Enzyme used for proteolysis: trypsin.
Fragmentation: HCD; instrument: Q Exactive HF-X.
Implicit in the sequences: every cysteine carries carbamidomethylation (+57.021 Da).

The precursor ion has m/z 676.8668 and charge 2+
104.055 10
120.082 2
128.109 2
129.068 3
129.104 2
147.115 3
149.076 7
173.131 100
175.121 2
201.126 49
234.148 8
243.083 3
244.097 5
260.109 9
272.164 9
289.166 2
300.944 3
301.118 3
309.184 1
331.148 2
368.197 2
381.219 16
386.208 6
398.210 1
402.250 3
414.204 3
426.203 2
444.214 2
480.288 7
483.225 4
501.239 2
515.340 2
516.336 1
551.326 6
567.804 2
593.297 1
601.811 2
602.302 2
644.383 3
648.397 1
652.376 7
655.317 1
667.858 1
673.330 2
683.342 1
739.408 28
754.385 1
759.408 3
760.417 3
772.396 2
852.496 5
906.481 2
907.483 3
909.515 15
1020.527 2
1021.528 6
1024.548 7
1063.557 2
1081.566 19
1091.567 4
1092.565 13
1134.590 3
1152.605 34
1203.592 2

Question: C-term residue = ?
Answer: Lysine (K)

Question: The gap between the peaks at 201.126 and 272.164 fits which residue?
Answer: With a residue mass of 71.037, alanine (A) matches the gap of 71.038.

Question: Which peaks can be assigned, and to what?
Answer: y1 +K 147.12, y2 +S 234.15, y3 +F 381.22, y4 +V 480.29, y5 +A 551.33, y6 +T 652.38, y7 +S 739.41, y8 +L 852.50, y9 +G 909.52, y10 +D 1024.55, y11 +G 1081.57, y12 +A 1152.61, b2 +SI 201.13, b3 +A 272.16, b5 +GD 444.21, b6 +G 501.24, y1-H2O 129.10, y11-H2O 1063.56, y12-H2O 1134.59, y12-H2O^2 567.80, b5-H2O 426.20, b6-H2O 483.23, b8-H2O 683.34, a2 173.13, precursor-H2O^2 667.86, int. AG 129.07, int. AGD 244.10, int. AGDG 301.12, F immonium 120.08

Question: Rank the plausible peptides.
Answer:
1. SIAGDGLSTAVFSK (secure, 99%)
Probable second peptide in the scan: MQANFDEIINR [z=2] - y1 175.12, b2 260.11, y2 289.17, b3 331.15, y3 402.25, y4 515.34, y5 644.38, y6 759.41, y7 906.48, y8 1020.53, y9 1091.57